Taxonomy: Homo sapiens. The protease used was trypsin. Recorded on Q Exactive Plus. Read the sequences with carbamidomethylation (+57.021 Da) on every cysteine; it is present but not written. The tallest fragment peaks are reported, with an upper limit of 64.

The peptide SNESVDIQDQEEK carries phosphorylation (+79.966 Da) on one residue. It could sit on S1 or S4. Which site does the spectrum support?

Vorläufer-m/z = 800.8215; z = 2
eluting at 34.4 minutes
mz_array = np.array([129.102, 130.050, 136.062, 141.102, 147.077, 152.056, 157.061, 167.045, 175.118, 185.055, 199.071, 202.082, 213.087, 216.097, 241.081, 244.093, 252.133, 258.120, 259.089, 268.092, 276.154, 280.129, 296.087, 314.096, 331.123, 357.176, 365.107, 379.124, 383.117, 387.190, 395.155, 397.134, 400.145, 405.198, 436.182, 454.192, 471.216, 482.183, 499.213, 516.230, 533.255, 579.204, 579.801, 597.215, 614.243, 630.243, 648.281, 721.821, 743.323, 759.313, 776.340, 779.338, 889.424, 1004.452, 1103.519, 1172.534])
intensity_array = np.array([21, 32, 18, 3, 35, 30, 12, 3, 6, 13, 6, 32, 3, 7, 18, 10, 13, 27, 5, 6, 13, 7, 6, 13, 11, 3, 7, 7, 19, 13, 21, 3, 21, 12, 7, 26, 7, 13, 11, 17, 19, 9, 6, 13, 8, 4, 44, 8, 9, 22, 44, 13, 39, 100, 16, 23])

Localized to S4: SNES(ph)VDIQDQEEK. The site that agrees with b2 at 202.082 and b3 at 331.123 is S4 and not S1.

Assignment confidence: confident
Identified fragments: y2 at 276.154; y3 at 405.198; y4 at 533.255; y5 at 648.281; y6 at 776.340; y7 at 889.424; y8 at 1004.452; y9 at 1103.519; b2 at 202.082; b3 at 331.123; y1-18 at 129.102; y3-18 at 387.190; y4-17 at 516.230; y6-17 at 759.313; y10-98 at 1172.534; b2-17 at 185.055; b3-17 at 314.096; b4-98 at 400.145; b5-98 at 499.213; b6-98 at 614.243; internal-NE-28 at 216.097; internal-EE-18 at 241.081; internal-NE at 244.093; internal-EE at 259.089; internal-DIQ at 357.176